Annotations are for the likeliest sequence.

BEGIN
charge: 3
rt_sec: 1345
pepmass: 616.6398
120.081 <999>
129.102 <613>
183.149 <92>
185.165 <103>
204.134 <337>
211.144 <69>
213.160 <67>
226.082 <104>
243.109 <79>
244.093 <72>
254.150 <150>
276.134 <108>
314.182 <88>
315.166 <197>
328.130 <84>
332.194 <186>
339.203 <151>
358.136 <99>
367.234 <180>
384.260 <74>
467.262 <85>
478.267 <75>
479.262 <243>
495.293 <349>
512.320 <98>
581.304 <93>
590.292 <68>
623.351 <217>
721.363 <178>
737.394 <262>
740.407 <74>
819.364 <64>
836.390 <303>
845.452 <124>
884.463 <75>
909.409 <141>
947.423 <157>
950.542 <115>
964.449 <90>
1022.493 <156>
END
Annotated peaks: 204.134: y2 +GK; 332.194: y3 +Q; 479.262: y4 +F; 721.363: y6 +NQ; 836.390: y7 +D; 964.449: y8 +Q; 254.150: b2 +[Carbamidomethyl]-VP; 367.234: b3 +L; 495.293: b4 +Q; 623.351: b5 +Q; 737.394: b6 +N; 884.463: b7 +F; 314.182: y3-H2O; 315.166: y3-NH3; 590.292: y5-NH3; 819.364: y7-NH3; 947.423: y8-NH3; 478.267: b4-NH3; 129.102: a1; 183.149: int(PL-CO); 211.144: int(PL); 243.109: int(QN); 244.093: int(QD); 276.134: int(FQ); 339.203: int(PLQ); 358.136: int(QDN); 467.262: int(PLQQ); 581.304: int(PLQQN); 120.081: F immonium
Proposed sequence: [Carbamidomethyl]-VPLQQNFQDNQFQGK
Match probability: 75%
Close rivals: none
Neutral mass: 1846.898 Da

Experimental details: This sample is of Homo sapiens origin. Sample details: material: sputum. The enzyme used for digestion was trypsin. Which instrument? Q Exactive HF.